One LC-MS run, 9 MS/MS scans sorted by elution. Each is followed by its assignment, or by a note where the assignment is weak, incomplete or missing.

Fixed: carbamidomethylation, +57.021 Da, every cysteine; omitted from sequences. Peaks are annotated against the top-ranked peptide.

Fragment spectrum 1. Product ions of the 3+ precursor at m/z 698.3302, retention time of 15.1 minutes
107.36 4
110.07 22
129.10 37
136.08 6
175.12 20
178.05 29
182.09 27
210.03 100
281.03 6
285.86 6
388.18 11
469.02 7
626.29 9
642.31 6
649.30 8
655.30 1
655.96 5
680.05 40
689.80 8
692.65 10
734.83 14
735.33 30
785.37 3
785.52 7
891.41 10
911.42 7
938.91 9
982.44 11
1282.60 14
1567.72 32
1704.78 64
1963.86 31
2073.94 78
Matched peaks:
- 110.07: imm(H)
- 136.08: imm(Y)
- 175.12: y1+
- 388.18: b4+
- 655.30: y18+++
- 734.83: y13++
- 735.33: y13++ isotope
- 891.41: b9-H2O+
- 938.91: y17++
- 982.44: y18++
- 1282.60: y11+
- 1567.72: y14+
- 1704.78: y15+
- 1963.86: y18+
Best match: KSGDHVADVTESEGYRGER via the M+1 peak 90%
Mods: none
From protein: CsbD family protein (ACA1_062070, L8GWT9)
Precursor neutral mass: 2091.969 Da (M+1 peak)
Order not fixed by the main ion series: G3-D4, A7-D8, V9-E18

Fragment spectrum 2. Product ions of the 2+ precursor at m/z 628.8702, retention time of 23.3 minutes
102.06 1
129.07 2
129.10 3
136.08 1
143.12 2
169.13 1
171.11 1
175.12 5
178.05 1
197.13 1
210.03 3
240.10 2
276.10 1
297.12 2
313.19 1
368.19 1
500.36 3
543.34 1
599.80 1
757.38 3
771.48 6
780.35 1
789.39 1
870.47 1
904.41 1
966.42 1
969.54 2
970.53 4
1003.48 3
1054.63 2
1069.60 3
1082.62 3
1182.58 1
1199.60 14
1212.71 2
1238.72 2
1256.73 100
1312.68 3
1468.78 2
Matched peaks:
- 143.12: a2+
- 171.11: b2+
- 175.12: y1+
- 500.36: y4+
- 757.38: b7+
- 771.48: y6+
- 870.47: b8+
- 969.54: b9+
- 970.53: y8-NH3+
- 1054.63: a10+
- 1069.60: y9-NH3+
- 1082.62: b10+
- 1256.73: precursor+
Best match: GIVTDRDIVLR 99%
Mods: none
From protein: CBS domain containing protein (ACA1_246090, L8GMN2)
Precursor neutral mass: 1255.726 Da
Specificity: one end was not made by the enzyme
Order not fixed by the main ion series: G1-I2, V3-D5, R6-D7

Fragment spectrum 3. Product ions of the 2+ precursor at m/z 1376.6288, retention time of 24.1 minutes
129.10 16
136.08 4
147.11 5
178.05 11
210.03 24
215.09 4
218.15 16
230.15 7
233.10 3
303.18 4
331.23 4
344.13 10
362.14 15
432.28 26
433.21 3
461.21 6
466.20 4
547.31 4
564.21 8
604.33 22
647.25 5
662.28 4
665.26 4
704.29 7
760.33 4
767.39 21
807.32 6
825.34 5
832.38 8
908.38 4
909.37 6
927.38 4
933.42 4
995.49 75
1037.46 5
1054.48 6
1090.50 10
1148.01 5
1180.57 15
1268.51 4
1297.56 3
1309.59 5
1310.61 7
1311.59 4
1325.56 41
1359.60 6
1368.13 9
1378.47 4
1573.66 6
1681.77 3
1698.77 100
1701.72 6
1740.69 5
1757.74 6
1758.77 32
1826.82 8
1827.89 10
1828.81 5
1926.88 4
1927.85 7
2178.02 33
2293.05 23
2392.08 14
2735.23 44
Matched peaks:
- 129.10: y1-H2O+
- 136.08: imm(Y)
- 147.11: y1+
- 215.09: b2-H2O+
- 218.15: y2+
- 230.15: int(TK)
- 233.10: b2+
- 331.23: y3+
- 344.13: b3-H2O+
- 362.14: b3+
- 432.28: y4+
- 433.21: a4+
- 461.21: b4+
- 466.20: int(NSYT)
- 547.31: y5+
- 564.21: int(PMYGD)
- 604.33: y6+
- 662.28: b6+
- 665.26: int(PMYGDT)
- 704.29: int(PYEEGQ)
- 767.39: y7+
- 825.34: b7+
- 908.38: b8-H2O+
- 909.37: b8-NH3+
- 995.49: y9+
- 1037.46: b9-NH3+
- 1054.48: b9+
- 1180.57: y11+
- 1368.13: precursor-NH3++
- 1698.77: y15+
- 2178.02: y19+
Best match: MTEVNSYTKPYEEGQPMYGDTIAK 99%
Mods: none
From protein: Oxidoreductase, zincbinding dehydrogenase superfamily protein (ACA1_315630, L8GYF9)
Precursor neutral mass: 2751.243 Da
Specificity: one end was not made by the enzyme
Order not fixed by the main ion series: M1-T2, T8-K9, P10-E13, G14-Q15, P16-M17

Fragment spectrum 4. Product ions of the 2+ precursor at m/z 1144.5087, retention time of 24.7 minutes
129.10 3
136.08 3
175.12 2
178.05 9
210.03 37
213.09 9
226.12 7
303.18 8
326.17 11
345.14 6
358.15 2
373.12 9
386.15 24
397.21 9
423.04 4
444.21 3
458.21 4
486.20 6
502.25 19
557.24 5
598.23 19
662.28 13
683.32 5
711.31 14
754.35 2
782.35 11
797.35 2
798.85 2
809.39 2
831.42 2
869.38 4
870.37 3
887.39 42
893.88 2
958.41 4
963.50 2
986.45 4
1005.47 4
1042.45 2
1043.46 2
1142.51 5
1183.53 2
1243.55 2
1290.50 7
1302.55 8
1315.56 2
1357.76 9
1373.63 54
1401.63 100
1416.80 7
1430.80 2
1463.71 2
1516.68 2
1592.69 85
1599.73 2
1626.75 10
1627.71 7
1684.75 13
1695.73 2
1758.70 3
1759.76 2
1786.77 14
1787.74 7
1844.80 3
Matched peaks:
- 326.17: int(PDI)
- 345.14: b4+
- 373.12: int(CPD)
- 386.15: int(PQC)
- 397.21: int(PDIA)
- 444.21: b5+
- 486.20: int(EVCP)
- 502.25: y5+
- 598.23: int(PQCPD)
- 662.28: y6+
- 711.31: int(PQCPDI)
- 869.38: y8-H2O+
- 870.37: y8-NH3+
- 887.39: y8+
- 893.88: b16++
- 986.45: y9+
- 1043.46: b10+
- 1142.51: b11+
- 1302.55: b12+
- 1373.63: a13+
- 1401.63: b13+
- 1516.68: y13+
- 1626.75: b15+
- 1684.75: y15+
- 1786.77: b16+
- 1844.80: y16+
Best match: SAGEVCPADRVCVPQCPDIAS 99%
Mods: only the fixed ones
From protein: Uncharacterized protein (ACA1_083920, L8GYL6)
Precursor neutral mass: 2287.003 Da
Specificity: one end was not made by the enzyme
Order not fixed by the main ion series: S1-E4, P7-A8, D9-R10, P14-Q15, P17-S21

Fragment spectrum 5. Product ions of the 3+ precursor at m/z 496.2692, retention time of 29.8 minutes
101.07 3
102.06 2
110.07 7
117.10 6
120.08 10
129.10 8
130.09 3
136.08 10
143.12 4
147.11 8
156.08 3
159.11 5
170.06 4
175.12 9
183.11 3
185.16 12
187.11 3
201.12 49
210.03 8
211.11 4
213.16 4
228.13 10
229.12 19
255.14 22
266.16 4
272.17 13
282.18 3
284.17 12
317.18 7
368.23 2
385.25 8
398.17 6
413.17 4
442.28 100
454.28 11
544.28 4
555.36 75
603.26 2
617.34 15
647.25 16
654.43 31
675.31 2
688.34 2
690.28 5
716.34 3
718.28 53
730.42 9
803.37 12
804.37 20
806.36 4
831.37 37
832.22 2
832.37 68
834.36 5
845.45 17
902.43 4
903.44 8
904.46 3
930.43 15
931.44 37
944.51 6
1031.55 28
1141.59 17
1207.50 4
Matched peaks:
- 102.06: imm(E)
- 175.12: y1+
- 185.16: int(IV-CO)
- 213.16: int(IV)
- 255.14: y2-NH3+
- 272.17: y2+
- 368.23: y3-NH3+
- 385.25: y3+
- 442.28: y4+
- 555.36: y5+
- 647.25: b5+
- 654.43: y6+
- 690.28: a6+
- 718.28: b6+
- 803.37: a7+
- 804.37: a7+ isotope
- 831.37: b7+
- 832.37: b7+ isotope
- 902.43: a8+
- 903.44: a8+ isotope
- 930.43: b8+
- 931.44: b8+ isotope
Best match: DMRDEAIVLGLPR via the M+2 peak 99%
Mods: none
From protein: Phosphoribosyltransferase domain-containing protein (ACA1_183300, L8HAD1)
Precursor neutral mass: 1485.786 Da (M+2 peak)
Order not fixed by the main ion series: D1-E5

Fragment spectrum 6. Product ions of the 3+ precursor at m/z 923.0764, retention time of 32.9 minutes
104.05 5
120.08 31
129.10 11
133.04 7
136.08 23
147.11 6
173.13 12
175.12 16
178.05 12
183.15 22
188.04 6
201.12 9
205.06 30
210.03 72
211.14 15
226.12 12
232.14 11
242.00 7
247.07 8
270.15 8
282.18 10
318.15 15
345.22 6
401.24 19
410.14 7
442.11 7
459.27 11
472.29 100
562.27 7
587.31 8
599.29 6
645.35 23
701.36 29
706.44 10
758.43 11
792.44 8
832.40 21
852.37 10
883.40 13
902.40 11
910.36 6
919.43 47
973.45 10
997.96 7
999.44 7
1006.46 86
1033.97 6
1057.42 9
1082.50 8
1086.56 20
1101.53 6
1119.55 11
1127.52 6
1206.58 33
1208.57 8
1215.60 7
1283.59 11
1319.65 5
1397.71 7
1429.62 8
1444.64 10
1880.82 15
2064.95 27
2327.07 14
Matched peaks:
- 104.05: imm(M)
- 120.08: imm(F)
- 133.04: imm(C(cam))
- 136.08: imm(Y)
- 173.13: int(SI-CO)
- 175.12: y1+
- 201.12: int(SI)
- 247.07: b2+
- 401.24: int(SISL)
- 410.14: b3+
- 472.29: y4+
- 587.31: y5+
- 701.36: y6+
- 832.40: y7+
- 902.40: y8-NH3+
- 910.36: b8+
- 919.43: y8+
- 1006.46: y9+
- 1057.42: b9+
- 1101.53: y10-H2O+
- 1119.55: y10+
- 1127.52: y21-NH3++
- 1206.58: y11+
- 1319.65: y12+
Best match: MDYSN(+0.98)GQLFCGSSISLSSMNDPSLR 85%; alternatively another sequence or form 15%
Mods: deamidation on N5
From protein: Choice-of-anchor A domain-containing protein (ACA1_164810, L8GRM4)
Precursor neutral mass: 2766.207 Da
Order not fixed by the main ion series: M1-D2, S4-L8, C10-S13, P22-L24

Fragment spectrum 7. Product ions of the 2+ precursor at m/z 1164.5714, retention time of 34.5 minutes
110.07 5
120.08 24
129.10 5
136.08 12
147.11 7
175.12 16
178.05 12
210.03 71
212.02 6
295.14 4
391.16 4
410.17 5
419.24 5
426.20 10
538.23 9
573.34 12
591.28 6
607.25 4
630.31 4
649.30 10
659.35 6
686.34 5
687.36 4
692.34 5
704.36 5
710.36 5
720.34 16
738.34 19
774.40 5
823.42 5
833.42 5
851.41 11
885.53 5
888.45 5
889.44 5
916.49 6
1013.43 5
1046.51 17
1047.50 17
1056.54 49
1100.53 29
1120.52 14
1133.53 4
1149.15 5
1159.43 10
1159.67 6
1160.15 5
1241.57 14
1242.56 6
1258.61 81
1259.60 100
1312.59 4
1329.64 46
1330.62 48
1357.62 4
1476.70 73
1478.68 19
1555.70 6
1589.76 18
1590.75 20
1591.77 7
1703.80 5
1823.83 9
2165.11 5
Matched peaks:
- 120.08: imm(F)
- 129.10: y1-H2O+
- 147.11: y1+
- 295.14: b2+
- 391.16: int(FDGA)
- 410.17: b3+
- 538.23: b5+
- 573.34: y6+
- 607.25: b6-H2O+
- 720.34: b7-H2O+
- 738.34: b7+
- 774.40: y8+
- 833.42: b8-H2O+
- 888.45: y9+
- 1046.51: y11+
- 1241.57: y13-NH3+
- 1258.61: y13+
- 1312.59: y14-NH3+
- 1329.64: y14+
- 1476.70: y15+
Best match: FFDGASLIFAPDSANSNGQAAVK via the M+1 peak 99%
Mods: none
From protein: Uncharacterized protein (ACA1_253470, L8HAX9)
Precursor neutral mass: 2327.128 Da (M+1 peak)
Order not fixed by the main ion series: G4-A5, S6-L7, P11-D12, S13-A14, S16-N17, G18-V22

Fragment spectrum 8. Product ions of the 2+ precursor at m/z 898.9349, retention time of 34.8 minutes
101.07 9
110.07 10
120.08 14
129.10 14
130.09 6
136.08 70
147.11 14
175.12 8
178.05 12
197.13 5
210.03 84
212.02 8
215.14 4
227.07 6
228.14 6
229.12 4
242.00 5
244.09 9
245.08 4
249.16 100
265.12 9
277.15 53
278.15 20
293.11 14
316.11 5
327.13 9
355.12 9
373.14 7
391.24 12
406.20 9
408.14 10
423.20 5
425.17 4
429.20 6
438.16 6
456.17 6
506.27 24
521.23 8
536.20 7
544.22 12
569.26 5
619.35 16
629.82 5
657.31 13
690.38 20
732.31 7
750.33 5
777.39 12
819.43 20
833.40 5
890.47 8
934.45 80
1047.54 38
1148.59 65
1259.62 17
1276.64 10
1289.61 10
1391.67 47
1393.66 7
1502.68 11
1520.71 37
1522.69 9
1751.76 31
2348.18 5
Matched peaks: no ion series assigned
Best match: unassigned
Precursor neutral mass: 1795.855 Da

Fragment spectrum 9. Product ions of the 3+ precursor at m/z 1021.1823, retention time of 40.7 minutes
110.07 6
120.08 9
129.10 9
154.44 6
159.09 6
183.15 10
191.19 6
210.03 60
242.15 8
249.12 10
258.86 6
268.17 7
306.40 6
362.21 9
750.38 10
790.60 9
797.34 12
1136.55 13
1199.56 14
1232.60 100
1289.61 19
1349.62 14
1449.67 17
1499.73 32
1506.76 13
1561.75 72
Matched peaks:
- 120.08: imm(F)
- 159.09: imm(W)
- 242.15: int(QL)
- 249.12: b2+
- 268.17: int(PLG)
- 362.21: b3+
- 750.38: y13++
- 797.34: y6+
- 1232.60: y10+
- 1289.61: y11+
- 1349.62: b11+
- 1499.73: y13+
Best match: TFLMWQVDRGDVLPLGPPQLMMVCTR via the M+1 peak 90%
Mods: only the fixed ones
From protein: DUF1264 domain protein (ACA1_183630, L8H857)
Precursor neutral mass: 3060.525 Da (M+1 peak)
Order not fixed by the main ion series: T1-F2, M4-D11, V12-L13, P14-L15, P17-L20, M21-R26

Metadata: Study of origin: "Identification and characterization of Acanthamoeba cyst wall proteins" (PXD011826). The sample analysed here came from Acanthamoeba castellanii str. Neff. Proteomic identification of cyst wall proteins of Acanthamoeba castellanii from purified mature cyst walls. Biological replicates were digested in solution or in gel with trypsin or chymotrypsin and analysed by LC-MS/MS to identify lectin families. Cysts bead-beaten, cyst walls purified on Percoll gradient and membrane filtration, reduced, alkylated, trypsin or chymotrypsin digestion; C18 nanoUPLC, 2-40% ACN gradient 40 or 90 min, Q Exactive or Q Exactive HF, data-dependent. Sample details: strain: Neff; material: purified mature cyst walls. The peptides result from digestion with trypsin.